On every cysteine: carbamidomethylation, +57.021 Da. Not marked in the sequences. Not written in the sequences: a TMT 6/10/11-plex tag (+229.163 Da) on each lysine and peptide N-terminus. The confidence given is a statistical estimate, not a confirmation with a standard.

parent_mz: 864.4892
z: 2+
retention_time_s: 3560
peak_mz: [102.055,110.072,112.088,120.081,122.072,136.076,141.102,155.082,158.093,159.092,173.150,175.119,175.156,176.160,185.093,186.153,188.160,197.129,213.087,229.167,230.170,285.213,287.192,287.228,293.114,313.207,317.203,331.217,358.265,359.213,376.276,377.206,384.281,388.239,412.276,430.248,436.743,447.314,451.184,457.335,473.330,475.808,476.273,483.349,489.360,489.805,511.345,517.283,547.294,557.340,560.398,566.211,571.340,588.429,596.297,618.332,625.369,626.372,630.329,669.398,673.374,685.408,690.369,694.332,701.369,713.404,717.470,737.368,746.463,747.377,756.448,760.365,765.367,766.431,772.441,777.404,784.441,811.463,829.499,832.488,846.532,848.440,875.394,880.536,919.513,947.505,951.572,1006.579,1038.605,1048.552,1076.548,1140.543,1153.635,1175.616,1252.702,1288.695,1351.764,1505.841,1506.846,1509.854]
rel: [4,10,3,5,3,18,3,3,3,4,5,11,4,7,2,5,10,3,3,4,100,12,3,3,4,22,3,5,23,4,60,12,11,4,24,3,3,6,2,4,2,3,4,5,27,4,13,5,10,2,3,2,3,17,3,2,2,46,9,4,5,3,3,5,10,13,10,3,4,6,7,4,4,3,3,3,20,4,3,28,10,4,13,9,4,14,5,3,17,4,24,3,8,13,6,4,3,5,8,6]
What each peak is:
imm(E)	102.055
imm(Y)	136.076
cleaved tag	230.170
y1-18	358.265
y1	376.276
b1	377.206
b2-64	412.276
internal-SAYE	451.184
b2	476.273
y2	489.360
b3-64	511.345
y3	588.429
b4-64	626.372
b4	690.369
b5-64	713.404
y4	717.470
b5	777.404
b6-64	784.441
parent-64^2	832.488
b6	848.440
y5	880.536
b7-64	947.505
y6	951.572
y7	1038.605
b8-64	1076.548
b8	1140.543
y8	1153.635
b9-64	1175.616
y9	1252.702
b10-64	1288.695
y10	1351.764
Peptide: M[Oxidation]VVDSAYEVIK, 0.99
Modifications: oxidation on M1
Calculated mass: 1726.9581 Da
Error: +3.3 ppm
Intensity explained: 61%
Backbone bonds with an ion: 10 of 10
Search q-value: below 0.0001
From protein: L-lactate dehydrogenase B chain (Ldhb, P16125)
Residues: 234-244
Neutral mass: 1726.964 Da
Residues whose order the peaks leave open: none

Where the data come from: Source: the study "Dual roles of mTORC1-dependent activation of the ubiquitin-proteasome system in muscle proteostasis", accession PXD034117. Biological source: Mus musculus. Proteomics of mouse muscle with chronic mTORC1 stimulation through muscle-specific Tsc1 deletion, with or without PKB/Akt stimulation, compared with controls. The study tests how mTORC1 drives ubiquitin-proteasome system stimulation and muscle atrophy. Experimental condition: material: skeletal muscle. Digestion was done with trypsin. The data come from Q Exactive HF.